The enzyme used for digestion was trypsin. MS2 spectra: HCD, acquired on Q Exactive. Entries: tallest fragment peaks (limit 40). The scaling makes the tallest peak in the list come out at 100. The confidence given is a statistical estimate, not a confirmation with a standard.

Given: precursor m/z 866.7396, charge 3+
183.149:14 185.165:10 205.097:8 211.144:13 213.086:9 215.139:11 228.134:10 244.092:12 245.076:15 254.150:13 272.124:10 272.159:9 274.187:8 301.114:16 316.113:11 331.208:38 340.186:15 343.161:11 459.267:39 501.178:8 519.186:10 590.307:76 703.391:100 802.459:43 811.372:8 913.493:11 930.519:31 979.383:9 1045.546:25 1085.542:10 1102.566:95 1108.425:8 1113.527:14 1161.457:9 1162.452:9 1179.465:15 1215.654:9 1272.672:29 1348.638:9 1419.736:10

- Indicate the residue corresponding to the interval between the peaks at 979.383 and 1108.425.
  The difference is 129.042, which corresponds to glutamate (E), residue mass 129.043.

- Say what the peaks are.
  internal FG (205.097) | internal TL (215.139) | internal QV (228.134) | internal DQ (244.092) | internal DE (245.076) | y2 (274.187) | internal GDQ (301.114) | internal DEA (316.113) | y3 (331.208) | internal DQV (343.161) | y4 (459.267) | b5-H2O (501.178) | b5 (519.186) | y5 (590.307) | y6 (703.391) | y7 (802.459) | y8-NH3 (913.493) | y8 (930.519) | b9 (979.383) | y9 (1045.546) | y10-NH3 (1085.542) | y10 (1102.566) | b10 (1108.425) | b11-H2O (1161.457) | b11-H2O isotope (1162.452) | b11 (1179.465) | y11 (1215.654) | y12 (1272.672) | y13 (1419.736)

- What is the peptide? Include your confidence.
  MGNSEMTLDEAFGLGDQVLMQGVR [secure]

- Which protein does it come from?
  Cell division protein FtsZ (ftsZ, B5Y8D3, Coprothermobacter proteolyticus), residues 175 to 198.

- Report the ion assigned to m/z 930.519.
  The peak at m/z 930.519 is y8: the last 8 residues (QVLMQGVR), charge 1+.

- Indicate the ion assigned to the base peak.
  That peak, m/z 703.391, is y6: the last 6 residues (LMQGVR), charge 1+.

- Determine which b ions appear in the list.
  b5, b9, b10 and b11.